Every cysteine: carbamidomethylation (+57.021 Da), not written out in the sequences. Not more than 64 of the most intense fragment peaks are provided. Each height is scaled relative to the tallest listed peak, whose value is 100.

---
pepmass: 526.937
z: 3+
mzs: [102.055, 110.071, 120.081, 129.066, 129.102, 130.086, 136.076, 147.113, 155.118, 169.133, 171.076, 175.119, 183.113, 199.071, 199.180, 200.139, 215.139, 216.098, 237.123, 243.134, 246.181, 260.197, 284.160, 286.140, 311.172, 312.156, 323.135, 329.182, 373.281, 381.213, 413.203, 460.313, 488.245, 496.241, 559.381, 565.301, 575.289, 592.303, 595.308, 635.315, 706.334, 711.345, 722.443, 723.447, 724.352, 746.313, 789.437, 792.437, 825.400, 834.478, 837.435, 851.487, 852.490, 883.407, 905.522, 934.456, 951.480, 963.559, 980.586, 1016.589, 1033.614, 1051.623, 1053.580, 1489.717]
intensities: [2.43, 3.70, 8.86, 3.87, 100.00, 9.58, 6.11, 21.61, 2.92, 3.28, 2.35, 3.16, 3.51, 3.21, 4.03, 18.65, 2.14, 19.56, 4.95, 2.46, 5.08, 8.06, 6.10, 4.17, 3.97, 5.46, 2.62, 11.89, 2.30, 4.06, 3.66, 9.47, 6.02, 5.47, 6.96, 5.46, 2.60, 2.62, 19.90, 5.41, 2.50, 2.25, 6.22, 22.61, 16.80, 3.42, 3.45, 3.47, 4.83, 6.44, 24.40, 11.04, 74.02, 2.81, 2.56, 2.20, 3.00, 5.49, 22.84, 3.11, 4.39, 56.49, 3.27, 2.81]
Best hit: [+26.0157]-LGDVVSVHQCPDVK - 0.40; anything else - 0.60
Observed mass: 1577.789 Da
Matched peaks: 129.102 (y1-H2O) | 147.113 (y1) | 130.086 (y1-NH3) | 284.160 (a3) | 312.156 (b3) | 246.181 (y2) | 110.071 (Imm-H) | 169.133 (a2) | 883.407 (y7) | 711.345 (y13-H2O^2+)

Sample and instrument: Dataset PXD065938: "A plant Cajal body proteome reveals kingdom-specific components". Sample species: Nicotiana benthamiana. Recorded for this sample: material: leaf nuclear fractions and isolated Cajal bodies; extract: fluorescence-activated sorted nuclei and particles, crosslink reversed; method: label-free, Orbitrap Exploris 480, top20 HCD; pooled peak list. Proteins were digested with trypsin. Fragments with a clear isotope pattern were recalculated as singly charged ions.